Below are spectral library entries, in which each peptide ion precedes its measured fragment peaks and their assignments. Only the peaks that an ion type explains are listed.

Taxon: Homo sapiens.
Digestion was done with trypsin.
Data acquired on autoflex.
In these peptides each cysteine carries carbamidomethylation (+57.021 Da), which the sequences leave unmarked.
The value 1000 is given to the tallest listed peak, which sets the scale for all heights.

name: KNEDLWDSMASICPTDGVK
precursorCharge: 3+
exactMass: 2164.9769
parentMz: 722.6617
peaks:
- mz: 551.734
  intensity: 85
  label: "b9-NH3^2+"
- mz: 600.293
  intensity: 289
  label: "b5"
- mz: 616.326
  intensity: 420
  label: "y6"
- mz: 624.295
  intensity: 141
  label: "y12-H2O^2+"
- mz: 630.268
  intensity: 153
  label: "b11-H2O^2+"
- mz: 639.279
  intensity: 132
  label: "b11^2+"
- mz: 716.664
  intensity: 284
  label: "parent-H2O^3+"
- mz: 716.986
  intensity: 102
  label: "parent-NH3^3+"
- mz: 776.357
  intensity: 1000
  label: "y7"
- mz: 786.363
  intensity: 148
  label: "b6"
- mz: 889.451
  intensity: 262
  label: "y8"
- mz: 901.397
  intensity: 265
  label: "b7"
- mz: 970.430
  intensity: 134
  label: "b8-H2O"
- mz: 971.427
  intensity: 145
  label: "b8-NH3"
- mz: 976.475
  intensity: 728
  label: "y9"
- mz: 988.432
  intensity: 528
  label: "b8"
- mz: 1047.505
  intensity: 110
  label: "y10"
- mz: 1119.492
  intensity: 103
  label: "b9"
- mz: 1259.535
  intensity: 159
  label: "b11-H2O"
- mz: 1277.566
  intensity: 125
  label: "b11"
Probability: 99%

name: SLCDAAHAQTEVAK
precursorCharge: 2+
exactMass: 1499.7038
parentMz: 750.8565
peaks:
- mz: 276.061
  intensity: 225
  label: "int. CD"
- mz: 442.235
  intensity: 329
  label: "y8^2+"
- mz: 477.706
  intensity: 281
  label: "b9^2+"
- mz: 513.267
  intensity: 394
  label: "y10^2+"
- mz: 528.222
  intensity: 312
  label: "b10^2+"
- mz: 529.209
  intensity: 433
  label: "b5-H2O"
- mz: 547.296
  intensity: 307
  label: "y5"
- mz: 592.756
  intensity: 470
  label: "b11^2+"
- mz: 600.245
  intensity: 232
  label: "b6-H2O"
- mz: 650.794
  intensity: 877
  label: "y12^2+"
- mz: 675.362
  intensity: 407
  label: "y6"
- mz: 707.341
  intensity: 331
  label: "y13^2+"
- mz: 746.407
  intensity: 1000
  label: "y7"
- mz: 883.450
  intensity: 565
  label: "y8"
- mz: 954.404
  intensity: 290
  label: "b9"
- mz: 1184.489
  intensity: 322
  label: "b11"
Probability: 99%

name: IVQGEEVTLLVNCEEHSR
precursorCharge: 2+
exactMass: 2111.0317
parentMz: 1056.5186
peaks:
- mz: 444.168
  intensity: 171
  label: "int. QGEE"
- mz: 527.279
  intensity: 284
  label: "b5"
- mz: 528.243
  intensity: 165
  label: "y4"
- mz: 656.318
  intensity: 357
  label: "b6"
- mz: 738.354
  intensity: 239
  label: "b7-NH3"
- mz: 755.379
  intensity: 229
  label: "b7"
- mz: 856.428
  intensity: 414
  label: "b8"
- mz: 886.428
  intensity: 161
  label: "y15^2+"
- mz: 931.362
  intensity: 823
  label: "y7"
- mz: 941.931
  intensity: 256
  label: "y16-NH3^2+"
- mz: 950.454
  intensity: 1000
  label: "y16^2+"
- mz: 990.967
  intensity: 216
  label: "y17-H2O^2+"
- mz: 1030.430
  intensity: 408
  label: "y8"
- mz: 1047.519
  intensity: 295
  label: "parent-H2O^2+"
- mz: 1082.598
  intensity: 313
  label: "b10"
- mz: 1143.512
  intensity: 394
  label: "y9"
- mz: 1357.652
  intensity: 371
  label: "y11"
Probability: 99%